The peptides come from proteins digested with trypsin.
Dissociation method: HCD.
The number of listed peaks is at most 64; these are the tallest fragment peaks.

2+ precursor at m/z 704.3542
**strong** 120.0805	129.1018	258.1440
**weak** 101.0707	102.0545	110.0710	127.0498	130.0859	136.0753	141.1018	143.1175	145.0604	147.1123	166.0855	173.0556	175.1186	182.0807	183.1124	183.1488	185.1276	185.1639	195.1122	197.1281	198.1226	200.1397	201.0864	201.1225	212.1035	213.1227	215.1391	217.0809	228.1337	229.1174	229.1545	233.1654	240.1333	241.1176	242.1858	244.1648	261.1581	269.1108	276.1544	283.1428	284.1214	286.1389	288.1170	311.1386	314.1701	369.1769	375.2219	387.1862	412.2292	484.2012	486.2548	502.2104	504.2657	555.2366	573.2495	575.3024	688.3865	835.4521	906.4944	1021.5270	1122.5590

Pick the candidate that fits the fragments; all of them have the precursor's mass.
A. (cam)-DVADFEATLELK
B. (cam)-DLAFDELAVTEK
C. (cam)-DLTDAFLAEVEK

Chosen: C ((cam)-DLTDAFLAEVEK). Number of matched b and y ions: 2 for A, 5 for B and 15 for C.

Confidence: 85%
Interpreted peaks: 102.0545 = imm(E); 120.0805 = imm(F); 129.1018 = y1-18; 130.0859 = y1-17; 145.0604 = a1; 147.1123 = y1; 173.0556 = b1; 185.1276 = internal LA; 197.1281 = internal LT-18; 201.0864 = internal AE; 201.1225 = internal EV-28; 215.1391 = internal LT; 217.0809 = internal TD; 229.1174 = internal EV; 233.1654 = internal FL-28; 258.1440 = a2; 261.1581 = internal FL; 276.1544 = y2; 286.1389 = b2; 288.1170 = internal TDA; 314.1701 = internal LAE; 369.1769 = b3-18; 375.2219 = y3; 387.1862 = b3; 484.2012 = b4-18; 486.2548 = y4-18; 502.2104 = b4; 504.2657 = y4; 555.2366 = b5-18; 573.2495 = b5; 575.3024 = y5; 688.3865 = y6; 835.4521 = y7; 906.4944 = y8; 1021.5270 = y9; 1122.5590 = y10